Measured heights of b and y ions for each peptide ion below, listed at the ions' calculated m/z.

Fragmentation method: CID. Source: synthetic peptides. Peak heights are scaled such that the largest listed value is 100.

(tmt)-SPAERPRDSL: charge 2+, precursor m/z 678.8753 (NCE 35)
1. (317.202; 26) = b(1)
2. (385.722; 3) = b(5) 2+
3. (414.255; 1) = b(2)
4. (434.248; 1) = b(6) 2+
5. (485.292; 5) = b(3)
6. (490.262; 6) = y(4)
7. (512.298; 92) = b(7) 2+
8. (520.778; 74) = y(9) 2+
9. (569.812; 96) = b(8) 2+
10. (587.315; 38) = y(5)
11. (613.328; 78) = b(9) 2+
12. (614.335; 100) = b(4)
13. (743.416; 42) = y(6)
14. (770.436; 23) = b(5)
15. (867.489; 4) = b(6)
16. (872.458; 1) = y(7)
17. (943.496; 1) = y(8)
18. (1023.590; 9) = b(7)
19. (1040.548; 16) = y(9)

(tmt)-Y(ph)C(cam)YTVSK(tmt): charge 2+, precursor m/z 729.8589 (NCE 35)
1. (376.276; 43) = y(1)
2. (463.308; 100) = y(2)
3. (473.200; 27) = b(1)
4. (562.376; 39) = y(3)
5. (633.231; 16) = b(2)
6. (663.424; 36) = y(4)
7. (796.294; 28) = b(3)
8. (826.487; 20) = y(5)
9. (897.342; 9) = b(4)
10. (986.518; 33) = y(6)
11. (996.410; 28) = b(5)
12. (1083.442; 9) = b(6)

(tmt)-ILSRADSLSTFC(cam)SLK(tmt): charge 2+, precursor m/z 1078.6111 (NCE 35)
1. (343.254; 2) = b(1)
2. (376.276; 28) = y(1)
3. (486.787; 3) = b(7) 2+
4. (489.360; 7) = y(2)
5. (543.370; 3) = b(3)
6. (576.392; 8) = y(3)
7. (586.845; 1) = b(9) 2+
8. (592.831; 2) = y(8) 2+
9. (637.369; 2) = b(10) 2+
10. (699.471; 7) = b(4)
11. (736.422; 19) = y(4)
12. (770.509; 8) = b(5)
13. (790.919; 1) = b(12) 2+
14. (807.430; 4) = y(12) 2+
15. (834.435; 6) = b(13) 2+
16. (850.946; 3) = y(13) 2+
17. (883.491; 10) = y(5)
18. (885.536; 100) = b(6)
19. (890.977; 12) = b(14) 2+
20. (907.488; 6) = y(14) 2+
21. (972.568; 15) = b(7)
22. (984.539; 11) = y(6)
23. (1071.571; 7) = y(7)
24. (1085.652; 2) = b(8)
25. (1172.684; 6) = b(9)
26. (1184.655; 6) = y(8)
27. (1271.687; 81) = y(9)
28. (1273.731; 11) = b(10)
29. (1386.714; 16) = y(10)
30. (1420.800; 11) = b(11)
31. (1457.751; 8) = y(11)
32. (1580.830; 3) = b(12)
33. (1667.862; 3) = b(13)
34. (1700.884; 3) = y(13)
35. (1780.947; 27) = b(14)
36. (1813.968; 4) = y(14)

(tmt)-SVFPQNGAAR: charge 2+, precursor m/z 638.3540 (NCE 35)
1. (317.202; 29) = b(1)
2. (357.188; 3) = y(7) 2+
3. (374.215; 8) = y(4)
4. (416.271; 44) = b(2)
5. (430.722; 4) = y(8) 2+
6. (488.258; 6) = y(5)
7. (563.339; 100) = b(3)
8. (616.316; 27) = y(6)
9. (660.392; 4) = b(4)
10. (713.369; 85) = y(7)
11. (788.450; 19) = b(5)
12. (860.437; 58) = y(8)
13. (902.493; 11) = b(6)
14. (959.515; 40) = b(7)
15. (1030.552; 16) = b(8)
16. (1101.589; 33) = b(9)

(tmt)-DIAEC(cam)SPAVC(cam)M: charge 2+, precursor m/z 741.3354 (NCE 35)
1. (310.089; 39) = y(2)
2. (345.197; 5) = b(1)
3. (409.157; 5) = y(3)
4. (458.281; 5) = b(2)
5. (529.318; 8) = b(3)
6. (577.247; 25) = y(5)
7. (658.361; 15) = b(4)
8. (664.279; 13) = y(6)
9. (818.392; 16) = b(5)
10. (824.310; 6) = y(7)
11. (905.424; 37) = b(6)
12. (953.353; 5) = y(8)
13. (1002.476; 1) = b(7)
14. (1024.390; 3) = y(9)
15. (1073.513; 14) = b(8)
16. (1137.474; 2) = y(10)
17. (1172.582; 100) = b(9)

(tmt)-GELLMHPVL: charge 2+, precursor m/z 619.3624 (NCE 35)
1. (231.170; 1) = y(2)
2. (328.223; 31) = y(3)
3. (416.234; 3) = b(2)
4. (455.755; 54) = b(6) 2+
5. (465.282; 5) = y(4)
6. (504.281; 12) = b(7) 2+
7. (529.318; 3) = b(3)
8. (553.815; 100) = b(8) 2+
9. (596.323; 5) = y(5)
10. (642.402; 13) = b(4)
11. (773.443; 55) = b(5)
12. (822.491; 1) = y(7)
13. (910.502; 95) = b(6)

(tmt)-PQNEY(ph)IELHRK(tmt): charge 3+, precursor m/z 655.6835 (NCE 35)
1. (188.642; 2) = y(1) 2+
2. (266.692; 6) = y(2) 2+
3. (327.223; 6) = b(1)
4. (335.222; 19) = y(3) 2+
5. (376.276; 65) = y(1)
6. (391.764; 88) = y(4) 2+
7. (455.282; 17) = b(2)
8. (456.285; 10) = y(5) 2+
9. (512.827; 13) = y(6) 2+
10. (532.377; 11) = y(2)
11. (569.324; 21) = b(3)
12. (634.342; 100) = y(7) 2+
13. (669.436; 10) = y(3)
14. (698.367; 39) = b(4)
15. (717.337; 10) = b(9) 2+
16. (755.884; 53) = y(9) 2+
17. (782.520; 7) = y(4)
18. (795.387; 33) = b(10) 2+
19. (819.914; 30) = y(10) 2+
20. (911.562; 7) = y(5)
21. (941.397; 14) = b(5)
22. (1024.646; 7) = y(6)
23. (1054.481; 6) = b(6)
24. (1183.523; 32) = b(7)
25. (1267.676; 2) = y(7)
26. (1296.607; 9) = b(8)
27. (1433.666; 2) = b(9)

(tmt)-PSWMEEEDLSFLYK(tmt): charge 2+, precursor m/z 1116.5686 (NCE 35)
1. (376.276; 20) = y(1)
2. (414.255; 8) = b(2)
3. (539.339; 30) = y(2)
4. (600.334; 17) = b(3)
5. (652.423; 19) = y(3)
6. (731.375; 22) = b(4)
7. (799.492; 20) = y(4)
8. (860.417; 34) = b(5)
9. (886.524; 30) = y(5)
10. (989.460; 31) = b(6)
11. (999.608; 86) = y(6)
12. (1118.503; 5) = b(7)
13. (1233.530; 100) = b(8)
14. (1243.677; 16) = y(8)
15. (1346.614; 25) = b(9)
16. (1372.720; 22) = y(9)
17. (1433.646; 14) = b(10)
18. (1501.762; 16) = y(10)
19. (1580.714; 10) = b(11)
20. (1632.803; 17) = y(11)
21. (1693.798; 20) = b(12)
22. (1818.882; 7) = y(12)
23. (1856.861; 12) = b(13)
24. (1905.914; 5) = y(13)

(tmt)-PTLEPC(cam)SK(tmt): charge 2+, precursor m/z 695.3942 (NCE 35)
1. (376.276; 10) = y(1)
2. (428.271; 11) = b(2)
3. (463.308; 8) = y(2)
4. (532.286; 1) = y(7) 2+
5. (541.355; 15) = b(3)
6. (623.338; 4) = y(3)
7. (670.397; 80) = b(4)
8. (720.391; 100) = y(4)
9. (767.450; 2) = b(5)
10. (849.434; 17) = y(5)
11. (927.481; 4) = b(6)
12. (962.518; 10) = y(6)
13. (1014.513; 3) = b(7)
14. (1063.566; 5) = y(7)

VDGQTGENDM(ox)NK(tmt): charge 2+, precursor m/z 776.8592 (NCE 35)
1. (272.124; 29) = b(3)
2. (376.276; 54) = y(1)
3. (400.183; 18) = b(4)
4. (490.319; 46) = y(2)
5. (498.237; 2) = y(6) 2+
6. (501.230; 11) = b(5)
7. (558.252; 9) = b(6)
8. (577.271; 27) = y(8) 2+
9. (637.354; 55) = y(3)
10. (641.301; 12) = y(9) 2+
11. (669.812; 70) = y(10) 2+
12. (687.294; 21) = b(7)
13. (727.325; 48) = y(11) 2+
14. (752.381; 59) = y(4)
15. (801.337; 9) = b(8)
16. (866.424; 66) = y(5)
17. (916.364; 34) = b(9)
18. (995.467; 14) = y(6)
19. (1052.488; 100) = y(7)
20. (1063.400; 7) = b(10)
21. (1153.536; 71) = y(8)
22. (1177.443; 23) = b(11)
23. (1281.594; 4) = y(9)
24. (1338.616; 2) = y(10)

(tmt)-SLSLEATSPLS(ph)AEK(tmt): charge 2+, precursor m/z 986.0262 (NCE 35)
1. (317.202; 4) = b(1)
2. (376.276; 42) = y(1)
3. (430.286; 8) = b(2)
4. (505.318; 7) = y(2)
5. (517.318; 7) = b(3)
6. (571.289; 8) = y(8) 2+
7. (576.355; 14) = y(3)
8. (630.402; 10) = b(4)
9. (671.329; 7) = y(10) 2+
10. (727.871; 8) = y(11) 2+
11. (743.354; 5) = y(4)
12. (759.445; 25) = b(5)
13. (771.387; 5) = y(12) 2+
14. (827.929; 16) = y(13) 2+
15. (830.482; 27) = b(6)
16. (856.438; 16) = y(5)
17. (931.530; 45) = b(7)
18. (953.491; 100) = y(6)
19. (1018.562; 22) = b(8)
20. (1040.523; 8) = y(7)
21. (1115.615; 10) = b(9)
22. (1141.570; 7) = y(8)
23. (1212.607; 7) = y(9)
24. (1228.699; 7) = b(10)
25. (1341.650; 4) = y(10)
26. (1454.734; 3) = y(11)
27. (1466.734; 3) = b(12)
28. (1541.766; 3) = y(12)
29. (1595.777; 7) = b(13)